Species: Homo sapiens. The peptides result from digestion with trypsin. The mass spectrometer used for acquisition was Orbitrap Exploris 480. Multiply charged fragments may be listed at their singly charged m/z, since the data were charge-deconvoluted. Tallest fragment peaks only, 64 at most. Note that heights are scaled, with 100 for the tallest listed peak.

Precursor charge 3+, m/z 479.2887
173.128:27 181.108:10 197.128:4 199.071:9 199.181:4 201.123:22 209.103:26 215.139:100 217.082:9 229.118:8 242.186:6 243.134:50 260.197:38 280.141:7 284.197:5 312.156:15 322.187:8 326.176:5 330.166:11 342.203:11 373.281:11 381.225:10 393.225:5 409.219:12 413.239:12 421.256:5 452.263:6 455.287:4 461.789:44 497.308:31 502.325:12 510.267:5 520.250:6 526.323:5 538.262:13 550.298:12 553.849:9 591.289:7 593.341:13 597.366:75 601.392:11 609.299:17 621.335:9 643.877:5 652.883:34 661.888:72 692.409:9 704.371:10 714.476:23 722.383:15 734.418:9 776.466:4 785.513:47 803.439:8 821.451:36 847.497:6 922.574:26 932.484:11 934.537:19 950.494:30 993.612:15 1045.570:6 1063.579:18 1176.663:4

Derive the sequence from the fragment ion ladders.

Precursor at m/z 479.2887 and 3+, hence neutral mass 1434.844 Da.

The y ladder begins at 19.018 (water plus a proton) and is read from the C-terminus:
y2 260.197: +241.179 = a gap consistent with K + L/I
y3 373.281: +113.084 = L/I
y4 502.325: +129.044 = E
y5 601.392: +99.067 = V
y6 714.476: +113.084 = L/I
y7 785.513: +71.037 = A
y8 922.574: +137.061 = H
y9 993.612: +71.038 = A
From the last y ion to the intact peptide (MH+): 442.24 = a gap, not read here

Take a proton (1.007) as the start and read the b series from the N-terminus:
b2 243.134: +242.127 = a gap consistent with E + L/I, or K + N
b3 330.166: +87.032 = S
b(n) 722.383: +392.217 = a gap, not read here
b(n) 934.537: +212.154 = a gap consistent with L/I + V
b(n) 1063.579: +129.042 = E
b(n) 1176.663: +113.084 = L/I
Spacing between the final b ion and MH+ minus water: 241.18 = a gap consistent with K + L/I

b 330.166 plus y 993.612 differs from the neutral mass plus two protons by 113.08 = L/I

The steps fix [242.127 Da]SLAHALVEL[241.179 Da], where a mass stands for residues that they leave open. L is written for L/I.

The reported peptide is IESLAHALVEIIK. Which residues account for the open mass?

242.127 = IE (calculated 242.127)
241.179 = IK (calculated 241.179)
Its calculated mass is 1434.845 Da, and the precursor gives 1434.844.

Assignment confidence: 99%
What each peak is:
| m/z | ion |
|---|---|
| 173.128 | internal-SL-CO |
| 181.108 | internal-AH-CO |
| 199.071 | internal-ES-H2O |
| 201.123 | internal-SL |
| 209.103 | internal-AH |
| 215.139 | a2 |
| 217.082 | internal-ES |
| 229.118 | internal-VE |
| 242.186 | y2-H2O |
| 243.134 | b2 |
| 260.197 | y2 |
| 280.141 | internal-AHA |
| 284.197 | internal-ALV |
| 312.156 | b3-H2O |
| 322.187 | internal-LAH |
| 326.176 | b6++ |
| 330.166 | b3 |
| 342.203 | internal-LVE |
| 373.281 | y3 |
| 393.225 | internal-LAHA |
| 409.219 | internal-SLAH |
| 413.239 | internal-ALVE |
| 421.256 | internal-HALV |
| 455.287 | internal-LVEI |
| 461.789 | y8++ |
| 497.308 | y9++ |
| 502.325 | y4 |
| 553.849 | y10++ |
| 597.366 | y11++ |
| 601.392 | y5 |
| 652.883 | y12-H2O++ |
| 661.888 | y12++ |
| 704.371 | b7-H2O |
| 714.476 | y6 |
| 722.383 | b7 |
| 785.513 | y7 |
| 922.574 | y8 |
| 934.537 | b9 |
| 993.612 | y9 |
| 1045.570 | b10-H2O |
| 1063.579 | b10 |
| 1176.663 | b11 |